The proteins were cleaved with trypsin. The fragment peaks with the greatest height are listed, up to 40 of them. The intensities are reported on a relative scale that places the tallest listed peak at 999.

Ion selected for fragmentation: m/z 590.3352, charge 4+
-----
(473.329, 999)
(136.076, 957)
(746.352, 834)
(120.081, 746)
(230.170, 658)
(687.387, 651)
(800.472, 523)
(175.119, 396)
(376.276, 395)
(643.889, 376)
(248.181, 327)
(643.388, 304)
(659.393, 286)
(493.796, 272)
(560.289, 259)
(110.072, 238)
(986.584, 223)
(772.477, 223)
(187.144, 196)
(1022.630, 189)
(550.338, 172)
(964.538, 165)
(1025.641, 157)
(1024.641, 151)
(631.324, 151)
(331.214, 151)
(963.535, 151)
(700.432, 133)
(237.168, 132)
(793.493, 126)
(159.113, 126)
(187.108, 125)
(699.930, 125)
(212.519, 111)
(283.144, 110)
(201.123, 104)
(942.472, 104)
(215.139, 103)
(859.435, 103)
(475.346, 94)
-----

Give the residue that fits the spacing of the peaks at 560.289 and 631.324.
For a gap of 71.035, the match is alanine (A), with residue mass 71.037.

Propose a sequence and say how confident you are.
{"(tmt)-DTNADITLSVLPIDEK(tmt)R": 0.99}

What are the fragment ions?
175.119 -> y1 | 230.170 -> whole tag | 331.214 -> y3++ | 493.796 -> y6++ | 550.338 -> y7++ | 560.289 -> b3 | 631.324 -> b4 | 643.388 -> y9++ | 643.889 -> y9++ isotope | 699.930 -> y10++ | 700.432 -> y10++ isotope | 746.352 -> b5 | 859.435 -> b6 | 942.472 -> b7-H2O | 986.584 -> y6
Likely interfering peptide: (tmt)-ELTGGIYFGEPK(tmt) (3+, m/z 590.33): 376.276 -> y1 | 473.329 -> y2 | 659.393 -> y4 | 687.387 -> b5 | 800.472 -> b6 | 963.535 -> b7